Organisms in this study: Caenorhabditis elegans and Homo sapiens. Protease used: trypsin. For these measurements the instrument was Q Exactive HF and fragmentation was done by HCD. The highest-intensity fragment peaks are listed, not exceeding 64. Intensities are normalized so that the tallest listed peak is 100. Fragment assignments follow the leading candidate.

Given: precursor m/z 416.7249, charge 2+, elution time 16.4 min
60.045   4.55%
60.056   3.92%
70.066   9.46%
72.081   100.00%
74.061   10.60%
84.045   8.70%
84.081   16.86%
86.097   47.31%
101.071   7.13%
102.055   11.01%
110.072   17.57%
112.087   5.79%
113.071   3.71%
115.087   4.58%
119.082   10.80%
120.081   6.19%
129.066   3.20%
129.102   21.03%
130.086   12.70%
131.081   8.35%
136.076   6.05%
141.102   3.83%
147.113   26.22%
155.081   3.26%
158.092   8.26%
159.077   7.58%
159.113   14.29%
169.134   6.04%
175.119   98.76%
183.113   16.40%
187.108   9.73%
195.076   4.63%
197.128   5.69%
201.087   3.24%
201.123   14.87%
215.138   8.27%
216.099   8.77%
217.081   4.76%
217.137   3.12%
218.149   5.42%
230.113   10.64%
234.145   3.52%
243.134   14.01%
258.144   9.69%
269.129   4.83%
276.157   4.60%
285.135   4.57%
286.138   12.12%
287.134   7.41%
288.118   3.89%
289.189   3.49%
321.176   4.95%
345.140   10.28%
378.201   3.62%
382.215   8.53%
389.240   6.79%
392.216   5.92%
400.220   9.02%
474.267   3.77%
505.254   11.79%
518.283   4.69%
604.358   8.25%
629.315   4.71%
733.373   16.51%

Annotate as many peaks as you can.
[(147.113, "y1"), (276.157, "y2"), (389.240, "y3"), (518.283, "y4"), (733.373, "y6"), (187.108, "b2"), (129.102, "y1-18"), (130.086, "y1-17"), (258.144, "y2-18"), (629.315, "y5-17"), (159.113, "a2"), (345.140, "internal SQE"), (60.045, "immonium S"), (72.081, "immonium V"), (84.045, "immonium E-18"), (84.081, "immonium K-17"), (86.097, "immonium L/I"), (101.071, "immonium Q"), (102.055, "immonium E")]

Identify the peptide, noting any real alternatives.
  VSQELEK, probability 0.99

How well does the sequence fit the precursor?
The theoretical m/z is 416.7242, which gives an error of +1.7 ppm.